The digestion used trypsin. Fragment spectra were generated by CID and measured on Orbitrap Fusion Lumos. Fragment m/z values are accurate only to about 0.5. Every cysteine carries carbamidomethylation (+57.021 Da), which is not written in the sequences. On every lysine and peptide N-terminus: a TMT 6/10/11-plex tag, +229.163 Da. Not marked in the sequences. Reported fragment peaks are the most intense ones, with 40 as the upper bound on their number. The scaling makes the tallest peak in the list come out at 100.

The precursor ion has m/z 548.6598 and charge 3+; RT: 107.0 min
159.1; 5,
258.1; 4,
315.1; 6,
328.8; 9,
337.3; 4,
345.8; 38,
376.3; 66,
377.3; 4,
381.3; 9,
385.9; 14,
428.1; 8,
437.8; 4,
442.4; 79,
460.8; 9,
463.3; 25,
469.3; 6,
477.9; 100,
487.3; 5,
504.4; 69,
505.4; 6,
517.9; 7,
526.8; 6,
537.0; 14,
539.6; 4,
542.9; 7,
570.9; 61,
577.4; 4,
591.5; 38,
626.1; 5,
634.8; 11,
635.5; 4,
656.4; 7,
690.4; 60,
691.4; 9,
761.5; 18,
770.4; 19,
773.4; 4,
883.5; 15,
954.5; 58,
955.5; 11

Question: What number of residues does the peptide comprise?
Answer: Peptide length = 10 residues.

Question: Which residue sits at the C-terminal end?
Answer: K, lysine.

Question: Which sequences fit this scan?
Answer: NQALNIAWQK
Certainty: 0.99

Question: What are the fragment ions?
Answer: 159.1 (imm(W)) | 328.8 (b4++) | 345.8 (y3++) | 376.3 (y1+) | 377.3 (y1+ M+1) | 381.3 (y4++) | 385.9 (b5++) | 437.8 (y5++) | 442.4 (b6++) | 477.9 (b7++) | 487.3 (y2-NH3+) | 504.4 (y2+) | 505.4 (y2+ M+1) | 570.9 (b8++) | 634.8 (b9++) | 656.4 (b4+) | 690.4 (y3+) | 691.4 (y3+ M+1) | 761.5 (y4+) | 770.4 (b5+) | 883.5 (b6+) | 954.5 (b7+) | 955.5 (b7+ M+1)

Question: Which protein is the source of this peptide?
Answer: Structural maintenance of chromosomes protein 2 (SMC2, O95347), residues 1027 to 1036.

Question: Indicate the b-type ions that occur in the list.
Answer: b4, b5, b6, b7, b8 and b9.

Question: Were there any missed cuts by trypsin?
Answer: Missed cleavages: none.

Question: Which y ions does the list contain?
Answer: y1, y2, y3, y4 and y5.